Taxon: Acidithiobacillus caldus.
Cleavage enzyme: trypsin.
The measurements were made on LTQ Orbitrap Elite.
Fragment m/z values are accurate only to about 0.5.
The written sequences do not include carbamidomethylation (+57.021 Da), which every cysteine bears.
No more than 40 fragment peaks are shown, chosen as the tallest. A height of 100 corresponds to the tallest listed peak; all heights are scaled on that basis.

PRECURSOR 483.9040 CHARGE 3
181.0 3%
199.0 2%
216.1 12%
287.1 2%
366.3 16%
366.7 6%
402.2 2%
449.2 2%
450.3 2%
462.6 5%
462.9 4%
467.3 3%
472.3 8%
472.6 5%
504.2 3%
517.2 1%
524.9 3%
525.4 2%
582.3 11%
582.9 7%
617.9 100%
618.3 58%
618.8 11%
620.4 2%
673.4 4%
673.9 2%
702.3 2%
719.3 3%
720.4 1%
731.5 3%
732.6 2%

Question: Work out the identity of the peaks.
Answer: y(11)++ 617.9, y(6)++ 366.3, b(2) 216.1, y(10)++ 582.3, y(8)++ 467.3, y(9)++ 524.9, y(6) 731.5, b(7) 719.3, b(3) 287.1, b(4) 402.2, y(3) 450.3, b(5) 517.2, b(7) iso1 720.4

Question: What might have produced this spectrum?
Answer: SQADDSDPALFRK
P(correct): 99%